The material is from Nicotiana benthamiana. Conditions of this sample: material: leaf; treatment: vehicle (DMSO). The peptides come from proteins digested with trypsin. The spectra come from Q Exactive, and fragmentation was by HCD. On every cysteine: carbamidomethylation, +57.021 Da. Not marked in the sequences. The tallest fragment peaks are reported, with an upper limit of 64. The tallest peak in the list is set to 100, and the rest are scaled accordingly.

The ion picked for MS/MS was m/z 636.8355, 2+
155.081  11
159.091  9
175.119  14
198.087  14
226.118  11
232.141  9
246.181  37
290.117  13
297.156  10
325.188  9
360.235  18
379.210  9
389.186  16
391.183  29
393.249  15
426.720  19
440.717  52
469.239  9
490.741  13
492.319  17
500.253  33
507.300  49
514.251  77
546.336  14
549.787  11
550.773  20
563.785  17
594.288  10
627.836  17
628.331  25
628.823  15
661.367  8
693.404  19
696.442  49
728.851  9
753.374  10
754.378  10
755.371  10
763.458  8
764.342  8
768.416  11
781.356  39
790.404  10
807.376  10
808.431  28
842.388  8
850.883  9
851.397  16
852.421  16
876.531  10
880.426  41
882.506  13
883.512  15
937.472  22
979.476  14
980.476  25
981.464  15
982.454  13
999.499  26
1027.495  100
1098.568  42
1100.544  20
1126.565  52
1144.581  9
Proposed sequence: GSDHLRDVFVK
Match confidence: 0.99
PTMs: none
Formula: C56H89N17O17
Monoisotopic mass: 1271.6622 Da
Bond coverage: 6 of 10
Precursor neutral mass: 1271.656 Da
Order taken from the database: G1-D3, L5-D7
Peak annotations:
mz,ion
246.181,y(2)
393.249,y(3)
492.319,y(4)
876.531,y(7)
507.300,y(8)^2
781.356,b(7)
391.183,b(7)^2
880.426,b(8)
440.717,b(8)^2
1027.495,b(9)
514.251,b(9)^2
1126.565,b(10)
563.785,b(10)^2
999.499,a(9)
1098.568,a(10)
627.836,precursor-18^2
628.331,precursor-17^2